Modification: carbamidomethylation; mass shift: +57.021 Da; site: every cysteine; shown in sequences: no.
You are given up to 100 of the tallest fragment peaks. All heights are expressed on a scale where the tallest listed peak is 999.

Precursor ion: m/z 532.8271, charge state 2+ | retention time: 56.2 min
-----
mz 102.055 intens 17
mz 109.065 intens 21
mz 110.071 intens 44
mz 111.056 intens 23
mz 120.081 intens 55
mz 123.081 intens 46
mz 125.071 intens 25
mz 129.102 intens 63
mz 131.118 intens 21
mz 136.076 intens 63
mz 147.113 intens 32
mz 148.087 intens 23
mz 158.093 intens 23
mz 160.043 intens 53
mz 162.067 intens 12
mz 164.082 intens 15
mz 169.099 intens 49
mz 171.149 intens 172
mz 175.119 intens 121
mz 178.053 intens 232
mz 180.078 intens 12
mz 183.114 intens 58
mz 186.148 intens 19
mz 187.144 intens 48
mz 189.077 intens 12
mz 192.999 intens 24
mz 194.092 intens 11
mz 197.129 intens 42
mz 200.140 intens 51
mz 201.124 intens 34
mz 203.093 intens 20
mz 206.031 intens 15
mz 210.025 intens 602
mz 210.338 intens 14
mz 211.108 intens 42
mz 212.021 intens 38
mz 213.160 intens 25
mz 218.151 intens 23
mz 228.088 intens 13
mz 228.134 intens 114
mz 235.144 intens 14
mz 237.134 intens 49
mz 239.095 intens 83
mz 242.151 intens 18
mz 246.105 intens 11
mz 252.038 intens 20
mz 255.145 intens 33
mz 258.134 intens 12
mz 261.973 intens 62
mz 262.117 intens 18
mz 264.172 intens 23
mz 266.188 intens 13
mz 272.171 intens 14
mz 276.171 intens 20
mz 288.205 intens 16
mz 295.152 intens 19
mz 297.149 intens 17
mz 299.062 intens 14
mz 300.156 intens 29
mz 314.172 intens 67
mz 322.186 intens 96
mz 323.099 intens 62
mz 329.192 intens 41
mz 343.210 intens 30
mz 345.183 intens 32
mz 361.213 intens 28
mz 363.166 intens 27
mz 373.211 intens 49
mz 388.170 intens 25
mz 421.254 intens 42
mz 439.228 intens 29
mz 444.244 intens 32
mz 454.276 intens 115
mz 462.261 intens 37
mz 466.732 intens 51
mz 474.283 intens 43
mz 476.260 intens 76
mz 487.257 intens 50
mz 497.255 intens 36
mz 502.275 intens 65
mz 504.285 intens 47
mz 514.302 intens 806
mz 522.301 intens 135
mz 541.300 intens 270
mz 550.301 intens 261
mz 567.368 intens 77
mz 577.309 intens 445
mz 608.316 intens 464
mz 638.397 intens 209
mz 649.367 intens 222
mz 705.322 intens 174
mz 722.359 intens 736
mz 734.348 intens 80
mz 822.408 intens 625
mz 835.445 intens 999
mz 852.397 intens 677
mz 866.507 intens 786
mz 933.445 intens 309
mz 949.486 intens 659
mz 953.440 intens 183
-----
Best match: VVDLALHVAK (probable)
Calculated monoisotopic mass: 1063.6390 Da
Precursor neutral mass: 1063.640 Da
Order not shown by the fragments: H7-V8
Fragment annotation:
110.071,imm. H
129.102,y1-H2O
147.113,y1
171.149,a2
200.140,y2-H2O
201.124,y2-NH3
218.151,y2
314.172,b3
454.276,y4
474.283,y9-H2O²⁺
567.368,y5
638.397,y6
866.507,y8

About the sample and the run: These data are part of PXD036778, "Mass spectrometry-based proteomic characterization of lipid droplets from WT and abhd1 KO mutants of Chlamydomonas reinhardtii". Species sampled: Chlamydomonas reinhardtii. Lipid droplets were isolated from nitrogen-starved Chlamydomonas reinhardtii wild type and two abhd1 insertional knockout mutants. Label-free proteomics compares the LD protein composition between the mutants and wild type, with three replicates each. Lipid droplets isolated by sucrose gradient flotation from French-press lysed N-starved cells, detergent and salt washed, trypsin digested, nanoLC-MS/MS on Q Exactive HF, label-free. Recorded for this sample: material: isolated lipid droplets; treatment: nitrogen starvation; genotype: wild type. The digesting enzyme was trypsin. Run on Q Exactive HF.